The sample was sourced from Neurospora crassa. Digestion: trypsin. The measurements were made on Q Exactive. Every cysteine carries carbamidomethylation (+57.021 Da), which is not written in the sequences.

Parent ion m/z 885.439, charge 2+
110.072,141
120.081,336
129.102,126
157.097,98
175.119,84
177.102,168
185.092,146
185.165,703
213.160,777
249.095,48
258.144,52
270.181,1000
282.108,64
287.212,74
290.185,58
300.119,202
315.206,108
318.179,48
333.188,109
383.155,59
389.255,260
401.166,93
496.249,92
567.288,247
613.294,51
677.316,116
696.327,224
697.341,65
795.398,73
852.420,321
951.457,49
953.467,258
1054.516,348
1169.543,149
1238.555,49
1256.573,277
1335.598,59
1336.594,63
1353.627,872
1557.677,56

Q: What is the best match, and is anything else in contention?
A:
- VLGFPSDTTGVEAYGTR	99%

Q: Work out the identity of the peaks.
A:
y1: 175.119
y3: 333.188
y4: 496.249
y5: 567.288
y6: 696.327
y7: 795.398
y8: 852.420
y9: 953.467
y10: 1054.516
y11: 1169.543
y12: 1256.573
y13: 1353.627
y13++: 677.316
b2: 213.160
b3: 270.181
y12-H2O: 1238.555
y13-NH3: 1336.594
a2: 185.165
internal GV-CO: 129.102
internal GV: 157.097
internal PS: 185.092
internal TGV: 258.144
internal PSD-H2O: 282.108
internal PSD: 300.119
internal LGF: 318.179
internal PSDT: 401.166
Imm-F: 120.081

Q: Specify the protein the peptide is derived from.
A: Trehalose-phosphatase (NCU05041, Q7RX47), residues 424 to 440.

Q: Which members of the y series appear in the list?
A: y1, y3, y4, y5, y6, y7, y8, y9, y10, y11, y12 and y13.

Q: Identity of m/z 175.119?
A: The annotation at m/z 175.119 is y1, which stands for the last residue (R), charge 1+.

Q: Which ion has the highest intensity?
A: m/z 270.181 is identified as b3, representing the first 3 residues (VLG), charge 1+.